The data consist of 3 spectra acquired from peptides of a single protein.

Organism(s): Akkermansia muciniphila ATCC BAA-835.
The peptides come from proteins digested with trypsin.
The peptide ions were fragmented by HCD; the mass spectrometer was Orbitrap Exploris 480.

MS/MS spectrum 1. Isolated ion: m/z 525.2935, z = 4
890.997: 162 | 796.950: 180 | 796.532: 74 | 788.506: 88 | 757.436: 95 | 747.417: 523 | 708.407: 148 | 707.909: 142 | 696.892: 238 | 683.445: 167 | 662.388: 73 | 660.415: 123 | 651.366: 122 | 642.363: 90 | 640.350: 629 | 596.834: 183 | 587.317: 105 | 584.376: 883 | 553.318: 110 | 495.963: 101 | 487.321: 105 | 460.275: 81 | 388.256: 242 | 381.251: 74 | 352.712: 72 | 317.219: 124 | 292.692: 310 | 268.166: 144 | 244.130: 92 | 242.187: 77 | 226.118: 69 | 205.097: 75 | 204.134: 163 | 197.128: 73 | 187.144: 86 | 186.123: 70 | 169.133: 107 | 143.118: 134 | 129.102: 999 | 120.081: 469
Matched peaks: 197.128: y(5) 3+, 660.415: y(6) +A, 788.506: y(7) +K, 460.275: y(8) 2+ +M, 553.318: y(9) 2+ +W, 596.834: y(10) 2+ +S, 640.350: y(11) 2+ +S, 696.892: y(12) 2+ +I, 747.417: y(13) 2+ +T, 796.950: y(14) 2+ +V, 890.997: y(16) 2+ +ST, 205.097: b(2) +FG, 587.317: b(6)-H2O, 120.081: imm F
Best candidate: FGISTVTISSWMKASKAKR (confidence 99%)
Apparently also in the isolation window: LKNGKDAAFLDKLVPVALGK, charge 4, m/z 525.07; its peaks: 204.134: y(2), 242.187: b(2), 317.219: y(3), 388.256: y(4), 487.321: y(5), 584.376: y(6), 683.445: y(7), 796.532: y(8)

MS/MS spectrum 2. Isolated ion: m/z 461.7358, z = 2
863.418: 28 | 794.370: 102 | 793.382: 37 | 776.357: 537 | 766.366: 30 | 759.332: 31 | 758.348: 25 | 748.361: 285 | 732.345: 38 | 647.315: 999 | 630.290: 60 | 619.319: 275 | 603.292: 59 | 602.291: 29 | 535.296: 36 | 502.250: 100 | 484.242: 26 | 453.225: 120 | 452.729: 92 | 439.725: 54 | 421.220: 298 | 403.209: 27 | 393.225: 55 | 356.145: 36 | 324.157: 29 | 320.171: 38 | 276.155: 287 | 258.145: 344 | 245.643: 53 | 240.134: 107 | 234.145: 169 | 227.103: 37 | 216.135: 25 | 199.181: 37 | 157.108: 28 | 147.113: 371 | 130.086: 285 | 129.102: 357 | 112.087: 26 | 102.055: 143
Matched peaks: 147.113: y(1) +K, 276.155: y(2) +E, 502.250: y(4) +PE, 603.292: y(5) +T, 766.366: y(6) +Y, 320.171: b(2) +RY, 421.220: b(3) +T, 647.315: b(5) +PE, 324.157: b(5) 2+, 776.357: b(6) +E, 129.102: y(1)-H2O, 130.086: y(1)-NH3, 258.145: y(2)-H2O, 484.242: y(4)-H2O, 403.209: b(3)-H2O, 630.290: b(5)-NH3, 758.348: b(6)-H2O, 759.332: b(6)-NH3, 393.225: a(3), 619.319: a(5), 748.361: a(6), 452.729: p-H2O 2+, 453.225: p-NH3 2+, 227.103: PE internal, 356.145: PEE internal, 102.055: imm E, 112.087: imm R-NH3
Best candidate: RYTPEEK (confidence 99%)

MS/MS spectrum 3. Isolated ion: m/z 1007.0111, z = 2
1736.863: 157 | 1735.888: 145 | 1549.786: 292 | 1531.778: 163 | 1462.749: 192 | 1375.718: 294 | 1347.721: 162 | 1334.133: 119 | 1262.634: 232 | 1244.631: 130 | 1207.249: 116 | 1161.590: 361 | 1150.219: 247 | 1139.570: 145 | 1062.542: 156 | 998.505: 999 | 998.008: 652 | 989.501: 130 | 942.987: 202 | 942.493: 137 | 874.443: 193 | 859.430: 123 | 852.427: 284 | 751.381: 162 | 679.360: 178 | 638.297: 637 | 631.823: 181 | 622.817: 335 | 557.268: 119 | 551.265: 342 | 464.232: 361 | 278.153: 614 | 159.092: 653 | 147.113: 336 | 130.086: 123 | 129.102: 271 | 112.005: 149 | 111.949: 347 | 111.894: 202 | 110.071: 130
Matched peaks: 147.113: y(1) +K, 278.153: y(2) +M, 464.232: y(3) +W, 551.265: y(4) +S, 638.297: y(5) +S, 751.381: y(6) +I, 852.427: y(7) +T, 1139.570: y(10) +STV, 942.493: y(17) 2+, 557.268: b(5), 874.443: b(8) +FGI, 1161.590: b(11) +STV, 1262.634: b(12) +T, 631.823: b(12) 2+, 1375.718: b(13) +I, 1462.749: b(14) +S, 1549.786: b(15) +S, 129.102: y(1)-H2O, 130.086: y(1)-NH3, 1244.631: b(12)-H2O, 622.817: b(12)-H2O 2+, 679.360: b(13)-H2O 2+, 1531.778: b(15)-H2O, 859.430: b(16)-H2O 2+, 1347.721: a(13), 998.008: p-H2O 2+, 998.505: p-NH3 2+, 159.092: imm W, 942.987: y(17) 2+ iso1
Best candidate: EAAERFGISTVTISSWMK (confidence 99%)

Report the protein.
Transposase IS3/IS911 family protein (Amuc_0127, B2ULS7).

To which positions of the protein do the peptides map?
RYTPEEK (12-18), EAAERFGISTVTISSWMK (39-56), FGISTVTISSWMKASKAKR (44-62).

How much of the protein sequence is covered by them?
The sequence coverage is 31 of 126 residues, equal to 25%.